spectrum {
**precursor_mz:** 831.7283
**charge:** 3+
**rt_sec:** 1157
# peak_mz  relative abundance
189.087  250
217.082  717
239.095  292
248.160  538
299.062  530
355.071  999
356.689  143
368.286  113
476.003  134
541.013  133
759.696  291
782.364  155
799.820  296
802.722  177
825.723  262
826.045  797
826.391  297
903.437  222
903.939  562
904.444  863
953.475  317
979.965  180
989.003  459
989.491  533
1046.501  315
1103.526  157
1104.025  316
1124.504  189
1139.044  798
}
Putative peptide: SEANDAVNSSTKEEKGEEKPDTK (prob. 90%)
Molecular formula: C100H165N29O45; Monoisotopic mass: 2492.1514 Da; Matched intensity: 62%; Neutral mass: 2492.163 Da
What each peak is: 189.09 a2 | 217.08 b2 | 248.16 y2 | 759.70 y21 3+ | 825.72 prec-H2O 3+ | 826.05 prec-NH3 3+ | 903.44 y8 | 903.94 y16 2+ | 904.44 y16 2+ isotope | 953.48 y17 2+ | 989.00 y18 2+ | 1046.50 y19 2+ | 1103.53 y20 2+ | 1104.03 y20 2+ isotope | 1139.04 y21 2+

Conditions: Sample from Homo sapiens. Proteins were cut into peptides with trypsin. Precursors were fragmented using HCD.